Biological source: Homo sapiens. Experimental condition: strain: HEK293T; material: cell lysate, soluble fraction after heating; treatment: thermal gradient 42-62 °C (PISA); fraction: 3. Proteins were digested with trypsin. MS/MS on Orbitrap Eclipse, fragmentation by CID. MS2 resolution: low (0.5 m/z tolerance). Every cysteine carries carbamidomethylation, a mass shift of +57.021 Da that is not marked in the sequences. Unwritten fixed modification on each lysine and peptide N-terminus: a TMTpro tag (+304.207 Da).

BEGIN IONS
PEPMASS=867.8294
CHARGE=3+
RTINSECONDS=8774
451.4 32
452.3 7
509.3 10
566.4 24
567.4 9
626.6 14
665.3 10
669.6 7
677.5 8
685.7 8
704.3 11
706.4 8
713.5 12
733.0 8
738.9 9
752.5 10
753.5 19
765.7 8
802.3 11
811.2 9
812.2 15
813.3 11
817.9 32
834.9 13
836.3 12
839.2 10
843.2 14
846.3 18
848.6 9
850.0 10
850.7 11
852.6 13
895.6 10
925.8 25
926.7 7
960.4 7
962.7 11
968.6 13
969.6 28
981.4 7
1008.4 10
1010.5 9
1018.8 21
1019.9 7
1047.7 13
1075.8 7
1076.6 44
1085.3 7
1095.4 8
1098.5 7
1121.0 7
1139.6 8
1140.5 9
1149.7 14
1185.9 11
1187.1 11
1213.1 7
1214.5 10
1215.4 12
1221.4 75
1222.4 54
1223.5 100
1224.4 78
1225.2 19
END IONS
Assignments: 451.4 (y1); 452.3 (y1 iso1); 509.3 (b2); 566.4 (y2 or b3); 713.5 (b4); 752.5 (y4); 765.7 (y8^2); 817.9 (b9^2); 839.2 (y9^2); 895.6 (y10^2); 925.8 (b11^2); 968.6 (y6); 1018.8 (y12^2 or b13^2); 1121.0 (y14^2)
Best hit: GFGFVLFKESESVDK 99%
PTMs: only the fixed ones
Precursor error: -0.3 ppm
Matched intensity: 21%
From protein: Heterogeneous nuclear ribonucleoprotein D0 (HNRNPD, Q14103)
Residues: 139-153
Taxon: Homo sapiens
Observed mass: 2600.466 Da